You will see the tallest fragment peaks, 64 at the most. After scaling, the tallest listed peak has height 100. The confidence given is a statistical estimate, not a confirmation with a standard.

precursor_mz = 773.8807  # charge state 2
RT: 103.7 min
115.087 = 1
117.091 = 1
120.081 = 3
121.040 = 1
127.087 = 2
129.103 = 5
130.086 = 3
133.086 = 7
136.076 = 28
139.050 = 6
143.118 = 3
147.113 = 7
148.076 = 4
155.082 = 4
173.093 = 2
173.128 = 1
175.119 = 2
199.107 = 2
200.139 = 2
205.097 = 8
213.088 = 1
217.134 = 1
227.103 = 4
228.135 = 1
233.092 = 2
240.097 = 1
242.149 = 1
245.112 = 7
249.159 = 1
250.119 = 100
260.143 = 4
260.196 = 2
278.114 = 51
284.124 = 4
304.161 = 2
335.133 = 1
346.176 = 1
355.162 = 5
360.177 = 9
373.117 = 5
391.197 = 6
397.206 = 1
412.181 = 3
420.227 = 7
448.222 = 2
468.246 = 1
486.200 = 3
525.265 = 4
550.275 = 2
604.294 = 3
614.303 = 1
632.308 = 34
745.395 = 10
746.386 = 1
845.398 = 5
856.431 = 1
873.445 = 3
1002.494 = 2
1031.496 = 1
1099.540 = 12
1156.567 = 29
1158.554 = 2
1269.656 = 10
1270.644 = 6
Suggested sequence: (cam)-GYLGPEQLPDC(cam)LK
Conf.: 70%
Not ruled out: none close
Precursor neutral mass: 1545.747 Da
Marked peaks: 250.119 (a2), 278.114 (b2), 632.308 (y5), 1156.567 (y10), 136.076 (immonium Y), 1099.540 (y9), 1269.656 (y11), 745.395 (y6), 420.227 (y3), 147.113 (y1), 391.197 (b3), 355.162 (internal-PEQ), 373.117 (internal-PDC(cam)), 129.103 (y1-H2O), 155.082 (internal-GP), 227.103 (internal-PE), 284.124 (internal-GPE), 130.086 (y1-NH3), 873.445 (y7), 412.181 (internal-GPEQ), 486.200 (internal-LPDC(cam)), 199.107 (internal-PE-CO), 448.222 (b4), 260.196 (y2), 550.275 (y9++), 127.087 (internal-GP-CO), 1002.494 (y8), 213.088 (internal-PD), 468.246 (internal-PEQL), 614.303 (y5-H2O), 856.431 (y7-NH3), 397.206 (internal-LGPE), 242.149 (internal-QL)

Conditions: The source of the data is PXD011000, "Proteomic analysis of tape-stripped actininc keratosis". The sample under study is from Homo sapiens. The protease here was trypsin. Mass spectrometer Q Exactive, fragmentation HCD.